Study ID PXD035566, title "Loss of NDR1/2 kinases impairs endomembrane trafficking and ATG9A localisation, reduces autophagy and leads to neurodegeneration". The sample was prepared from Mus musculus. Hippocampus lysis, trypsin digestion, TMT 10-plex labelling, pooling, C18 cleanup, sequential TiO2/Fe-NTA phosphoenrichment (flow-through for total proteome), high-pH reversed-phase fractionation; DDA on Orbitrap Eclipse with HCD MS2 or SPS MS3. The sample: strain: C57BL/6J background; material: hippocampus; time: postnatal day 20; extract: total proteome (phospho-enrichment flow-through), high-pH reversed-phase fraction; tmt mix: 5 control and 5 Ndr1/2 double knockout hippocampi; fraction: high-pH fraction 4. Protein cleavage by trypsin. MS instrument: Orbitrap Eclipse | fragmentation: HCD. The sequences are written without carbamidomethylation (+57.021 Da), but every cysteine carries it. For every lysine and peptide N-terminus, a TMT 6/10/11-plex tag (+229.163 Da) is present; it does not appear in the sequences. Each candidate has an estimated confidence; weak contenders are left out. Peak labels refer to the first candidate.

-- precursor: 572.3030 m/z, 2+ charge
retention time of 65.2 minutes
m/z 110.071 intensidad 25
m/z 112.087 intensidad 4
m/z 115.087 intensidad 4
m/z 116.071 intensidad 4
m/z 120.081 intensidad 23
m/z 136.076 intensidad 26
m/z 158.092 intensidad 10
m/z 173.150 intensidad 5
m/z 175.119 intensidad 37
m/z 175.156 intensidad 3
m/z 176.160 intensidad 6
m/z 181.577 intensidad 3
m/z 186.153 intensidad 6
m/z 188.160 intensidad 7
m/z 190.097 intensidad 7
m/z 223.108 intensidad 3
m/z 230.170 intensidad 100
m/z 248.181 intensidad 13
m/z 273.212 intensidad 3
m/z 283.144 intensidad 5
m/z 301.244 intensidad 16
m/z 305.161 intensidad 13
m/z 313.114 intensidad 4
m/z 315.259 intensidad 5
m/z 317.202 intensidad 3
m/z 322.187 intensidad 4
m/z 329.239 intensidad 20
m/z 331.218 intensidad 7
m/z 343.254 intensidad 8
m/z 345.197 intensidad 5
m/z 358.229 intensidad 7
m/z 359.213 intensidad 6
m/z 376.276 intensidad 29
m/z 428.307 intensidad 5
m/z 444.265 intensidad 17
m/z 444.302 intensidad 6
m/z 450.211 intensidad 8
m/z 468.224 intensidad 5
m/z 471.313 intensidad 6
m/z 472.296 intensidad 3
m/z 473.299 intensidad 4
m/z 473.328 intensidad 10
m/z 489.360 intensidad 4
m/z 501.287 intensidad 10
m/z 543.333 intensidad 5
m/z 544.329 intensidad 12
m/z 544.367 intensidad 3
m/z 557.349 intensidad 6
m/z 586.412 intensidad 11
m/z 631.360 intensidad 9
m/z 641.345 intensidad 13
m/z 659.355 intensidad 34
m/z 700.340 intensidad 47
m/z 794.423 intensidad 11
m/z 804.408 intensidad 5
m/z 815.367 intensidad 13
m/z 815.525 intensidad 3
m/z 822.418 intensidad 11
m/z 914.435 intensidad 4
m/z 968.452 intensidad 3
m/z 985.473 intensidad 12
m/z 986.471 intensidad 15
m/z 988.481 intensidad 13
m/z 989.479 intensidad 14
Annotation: 175.12 (y1) | 322.19 (y2) | 700.34 (y6) | 815.37 (y7) | 329.24 (b1) | 444.27 (b2) | 501.29 (b3) | 659.36 (b5) | 822.42 (b6) | 158.09 (y1-NH3) | 305.16 (y2-NH3) | 468.22 (y3-NH3) | 641.35 (b5-H2O) | 804.41 (b6-H2O) | 301.24 (a1) | 631.36 (a5) | 794.42 (a6) | 112.09 (imm R-NH3) | 120.08 (imm F) | 136.08 (imm Y) | 230.17 (cleaved tag)
Candidate: VDGASYFR
Est. probability: 0.99
Elemental formula: C49[13C]4H79N12[15N]O15 | Theoretical neutral mass: 1142.5923 Da | Error: -0.8 ppm | Bond coverage: 6 of 7 | From protein: Voltage-dependent R-type calcium channel subunit alpha-1E (Cacna1e, Q61290) | Organism: Mus musculus | Order taken from the database: A4-S5